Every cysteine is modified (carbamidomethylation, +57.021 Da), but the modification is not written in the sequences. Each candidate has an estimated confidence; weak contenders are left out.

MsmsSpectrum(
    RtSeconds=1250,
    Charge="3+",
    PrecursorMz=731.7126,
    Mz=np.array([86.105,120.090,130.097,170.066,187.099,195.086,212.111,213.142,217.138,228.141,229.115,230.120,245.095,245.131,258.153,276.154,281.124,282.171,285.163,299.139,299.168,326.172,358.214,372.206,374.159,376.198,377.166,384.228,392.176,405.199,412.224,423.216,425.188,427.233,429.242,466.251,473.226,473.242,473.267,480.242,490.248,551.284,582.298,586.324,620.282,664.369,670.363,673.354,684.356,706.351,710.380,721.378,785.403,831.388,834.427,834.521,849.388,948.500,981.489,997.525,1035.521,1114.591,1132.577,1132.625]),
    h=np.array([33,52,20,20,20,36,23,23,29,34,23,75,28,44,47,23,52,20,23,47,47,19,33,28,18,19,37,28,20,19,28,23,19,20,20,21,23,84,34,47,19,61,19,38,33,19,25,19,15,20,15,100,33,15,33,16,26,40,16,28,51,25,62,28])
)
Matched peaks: y2 276.15, y3 423.22, y3(2+) 212.11, y4 480.24, y5 551.28, y6 664.37, y7 721.38, y9 948.50, y10 1035.52, y11 1132.58, b7 849.39, y9-NH3(2+) 466.25, y11-H2O 1114.59, b9-CH4SO 997.53, parent-CH4SO(3+) 710.38, int GLAG 299.17
Candidate peptides: {"TQM[Oxidation]PFLDLVPSNLGLAGFEK": "high, 90%"}
Monoisotopic mass: 2192.1187 Da; Mass error: -1.3 ppm; Matched intensity: 30%; Backbone bonds with an ion: 10 of 19; Measured neutral mass: 2192.116 Da; Stretches of unproven order: T1-D7, L8-V9, N12-L13, E19-K20

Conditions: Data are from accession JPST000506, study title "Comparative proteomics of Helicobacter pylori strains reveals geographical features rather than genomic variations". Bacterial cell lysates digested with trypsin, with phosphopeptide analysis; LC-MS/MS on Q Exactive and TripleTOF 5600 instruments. The sample: organism: Helicobacter pylori. Protein digestion was performed with trypsin.